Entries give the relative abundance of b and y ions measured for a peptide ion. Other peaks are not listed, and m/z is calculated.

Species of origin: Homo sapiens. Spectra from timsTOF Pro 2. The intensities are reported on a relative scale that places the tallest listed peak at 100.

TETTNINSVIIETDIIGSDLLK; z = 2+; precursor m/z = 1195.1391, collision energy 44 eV
1429.815 100 <y13>
1074.604 88 <y10>
1316.731 79 <y12>
632.361 70 <y6>
660.320 56 <b6>
858.529 56 <y8>
575.340 53 <y5>
960.463 49 <b9>
1073.547 42 <b10>
745.445 38 <y7>
1315.674 27 <b12>
861.395 15 <b8>
1186.631 12 <b11>
1203.647 12 <y11>

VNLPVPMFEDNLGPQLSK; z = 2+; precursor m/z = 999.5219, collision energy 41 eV
424.255 100 <b4>
327.203 89 <b3>
523.324 79 <b5>
572.340 73 <y5>
856.489 66 <y8>
1475.720 56 <y13>

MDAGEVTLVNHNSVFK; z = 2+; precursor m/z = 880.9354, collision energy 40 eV
393.250 100 <y3>
504.176 82 <b5>
1443.759 69 <y13>
318.112 58 <b3>
916.444 55 <b9>
294.181 48 <y2>
1257.695 40 <y11>
845.426 39 <y7>
594.325 38 <y5>
1158.627 36 <y10>
817.376 34 <b8>
1030.487 32 <b10>
944.495 28 <y8>
603.244 19 <b6>

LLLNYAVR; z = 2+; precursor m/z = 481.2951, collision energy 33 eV
622.331 100 <y5>
735.415 89 <y6>
345.224 70 <y3>
508.288 62 <y4>
848.499 37 <y7>

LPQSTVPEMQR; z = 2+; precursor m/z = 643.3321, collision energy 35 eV
211.144 100 <b2>
660.313 53 <y5>
527.282 38 <b5>
860.429 30 <y7>
947.461 30 <y8>
626.351 28 <b6>
1075.520 22 <y9>
759.382 6 <y6>
852.446 5 <b8>

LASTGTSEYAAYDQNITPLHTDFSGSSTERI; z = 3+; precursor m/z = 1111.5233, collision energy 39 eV
1176.559 100 <y21++>
824.402 96 <y15++>
1293.609 88 <y23++>
692.357 79 <y6>
1452.170 73 <y26++>
605.325 69 <y5>
773.878 61 <y14++>
1215.553 50 <b12>
981.452 40 <b10>

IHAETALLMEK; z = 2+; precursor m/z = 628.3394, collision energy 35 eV
407.196 100 <y3>
251.150 92 <b2>
704.401 86 <y6>
849.483 70 <b8>
1005.529 64 <y9>
623.315 61 <b6>
805.449 59 <y7>
1109.566 28 <b10>
520.280 26 <y4>

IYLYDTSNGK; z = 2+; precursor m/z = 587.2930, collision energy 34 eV
277.155 100 <b2>
621.284 82 <y6>
506.257 67 <y5>
784.347 58 <y7>
1060.495 48 <y9>
897.431 46 <y8>
405.209 28 <y4>

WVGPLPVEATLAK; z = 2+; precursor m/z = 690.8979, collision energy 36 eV
632.361 100 <y6>
286.155 92 <b2>
432.282 86 <y4>
1038.619 80 <y10>
828.483 72 <y8>
731.430 68 <y7>
1095.641 55 <y11>
941.567 51 <y9>
1194.709 48 <y12>

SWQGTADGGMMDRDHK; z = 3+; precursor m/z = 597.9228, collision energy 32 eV
581.242 100 <y10++>
274.119 78 <b2>
697.285 71 <b13++>
466.707 60 <y7++>
402.177 58 <b3>
555.300 58 <y4>
495.218 55 <y8++>
523.729 54 <y9++>
616.761 49 <y11++>
1232.515 47 <y11>
284.172 46 <y2>
695.796 46 <y13++>
989.429 44 <y8>
667.285 42 <y12++>
932.408 40 <y7>
759.825 37 <y14++>
1333.562 36 <y12>
801.367 31 <y6>
1161.478 29 <y10>
670.327 22 <y5>
1390.584 20 <y13>
1046.451 17 <y9>
1518.642 14 <y14>
1237.461 7 <b12>

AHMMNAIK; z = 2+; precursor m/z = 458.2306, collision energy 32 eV
340.144 100 <b3>
585.227 90 <b5>
209.103 89 <b2>
331.234 51 <y3>
471.184 41 <b4>
260.197 35 <y2>
445.277 32 <y4>
707.358 32 <y6>
576.317 28 <y5>
844.417 26 <y7>
656.264 25 <b6>

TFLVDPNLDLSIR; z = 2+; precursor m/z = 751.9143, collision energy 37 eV
362.207 100 <b3>
927.526 78 <y8>
1042.553 71 <y9>
375.235 63 <y3>
249.123 51 <b2>
488.319 46 <y4>
830.473 44 <y7>
1254.705 40 <y11>
1141.621 39 <y10>
716.430 37 <y6>
603.346 36 <y5>
461.276 35 <b4>
1128.594 26 <b10>
576.303 6 <b5>

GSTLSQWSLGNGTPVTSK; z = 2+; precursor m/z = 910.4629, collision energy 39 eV
359.193 100 <b4>
803.426 97 <y8>
434.261 76 <y4>
1060.563 59 <y11>
689.383 57 <y7>
1246.643 55 <y12>
1374.701 47 <y13>
860.447 44 <y9>
847.394 42 <b8>
1131.543 41 <b11>
531.314 41 <y5>
960.479 34 <b9>
973.531 34 <y10>
335.193 32 <y3>
760.362 32 <b7>
446.225 30 <b5>
1289.612 30 <b13>
574.283 29 <b6>
1017.500 16 <b10>
1461.733 16 <y14>

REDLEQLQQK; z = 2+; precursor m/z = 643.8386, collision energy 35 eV
403.230 100 <y3>
643.305 93 <b5>
275.171 85 <y2>
644.373 77 <y5>
514.262 73 <b4>
516.314 69 <y4>
1140.564 69 <b9>
1012.506 67 <b8>
884.447 63 <b7>
401.178 57 <b3>
1001.526 51 <y8>
771.363 48 <b6>